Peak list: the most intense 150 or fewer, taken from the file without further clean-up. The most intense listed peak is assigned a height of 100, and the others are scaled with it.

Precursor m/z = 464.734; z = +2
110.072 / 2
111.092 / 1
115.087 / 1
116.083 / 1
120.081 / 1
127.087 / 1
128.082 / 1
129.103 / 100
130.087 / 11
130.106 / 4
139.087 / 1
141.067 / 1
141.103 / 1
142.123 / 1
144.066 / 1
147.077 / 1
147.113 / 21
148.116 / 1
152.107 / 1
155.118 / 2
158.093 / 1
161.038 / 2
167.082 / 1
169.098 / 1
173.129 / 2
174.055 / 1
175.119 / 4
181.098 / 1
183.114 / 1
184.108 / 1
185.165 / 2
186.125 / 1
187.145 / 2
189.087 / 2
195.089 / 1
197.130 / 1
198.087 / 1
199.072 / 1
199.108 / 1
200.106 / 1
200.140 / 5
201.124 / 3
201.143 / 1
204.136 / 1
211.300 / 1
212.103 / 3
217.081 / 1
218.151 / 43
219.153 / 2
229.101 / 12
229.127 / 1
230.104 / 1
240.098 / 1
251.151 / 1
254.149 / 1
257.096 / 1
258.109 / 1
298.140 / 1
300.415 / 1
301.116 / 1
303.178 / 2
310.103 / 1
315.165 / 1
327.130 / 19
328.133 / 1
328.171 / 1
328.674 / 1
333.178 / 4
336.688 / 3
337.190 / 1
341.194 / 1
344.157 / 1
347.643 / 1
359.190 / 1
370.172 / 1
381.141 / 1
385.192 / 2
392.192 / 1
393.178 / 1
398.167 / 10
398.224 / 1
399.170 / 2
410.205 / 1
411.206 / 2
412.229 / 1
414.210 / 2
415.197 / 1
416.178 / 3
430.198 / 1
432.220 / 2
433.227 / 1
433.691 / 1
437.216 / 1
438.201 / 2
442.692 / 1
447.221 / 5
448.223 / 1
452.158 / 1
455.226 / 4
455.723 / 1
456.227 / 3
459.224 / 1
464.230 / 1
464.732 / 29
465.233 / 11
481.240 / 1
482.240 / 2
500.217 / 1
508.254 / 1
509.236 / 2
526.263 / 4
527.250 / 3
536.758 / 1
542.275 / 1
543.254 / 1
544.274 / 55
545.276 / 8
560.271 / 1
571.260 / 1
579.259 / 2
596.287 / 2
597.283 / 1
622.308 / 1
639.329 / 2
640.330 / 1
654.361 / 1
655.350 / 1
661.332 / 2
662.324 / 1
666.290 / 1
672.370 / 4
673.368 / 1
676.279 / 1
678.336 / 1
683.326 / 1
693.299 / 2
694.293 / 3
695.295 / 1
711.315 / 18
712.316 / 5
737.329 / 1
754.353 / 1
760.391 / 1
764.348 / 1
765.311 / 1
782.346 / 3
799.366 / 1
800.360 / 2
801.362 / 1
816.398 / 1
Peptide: C(+39.99)IKPNDAK (75%)
Measured neutral mass: 927.453 Da
Peak identities: 147.113 is y1 | 218.151 is y2 | 333.178 is y3 | 447.221 is y4 | 544.274 is y5 | 672.370 is y6 | 336.688 is y6 2+ | 257.096 is b2 | 385.192 is b3 | 482.240 is b4 | 596.287 is b5 | 711.315 is b6 | 782.346 is b7 | 129.103 is y1-H2O | 130.087 is y1-NH3 | 200.140 is y2-H2O | 201.124 is y2-NH3 | 315.165 is y3-H2O | 430.198 is y4-NH3 | 526.263 is y5-H2O | 527.250 is y5-NH3 | 654.361 is y6-H2O | 328.171 is y6-NH3 2+ | 579.259 is b5-NH3 | 693.299 is b6-H2O | 694.293 is b6-NH3 | 764.348 is b7-H2O | 229.101 is a2 | 754.353 is a7 | 464.732 is parent 2+ | 184.108 is int. PN-CO | 212.103 is int. PN | 301.116 is int. NDA | 327.130 is int. PND | 398.167 is int. PNDA | 455.226 is int. KPND | 130.106 is y1-H2O iso1 | 148.116 is y1 iso1 | 201.143 is y2-H2O iso1 | 219.153 is y2 iso1 | 230.104 is a2 iso1 | 328.133 is int. PND iso1 | 328.674 is y6-NH3 2+ iso1 | 337.190 is y6 2+ iso1 | 399.170 is int. PNDA iso1 | 448.223 is y4 iso1 | 465.233 is parent 2+ iso1 | 545.276 is y5 iso1 | 673.368 is y6 iso1 | 695.295 is b6-NH3 iso1 | 712.316 is b6 iso1

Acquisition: Source species: Homo sapiens. Enzyme used for proteolysis: trypsin. The instrument in this experiment was Q Exactive; ions were fragmented by HCD.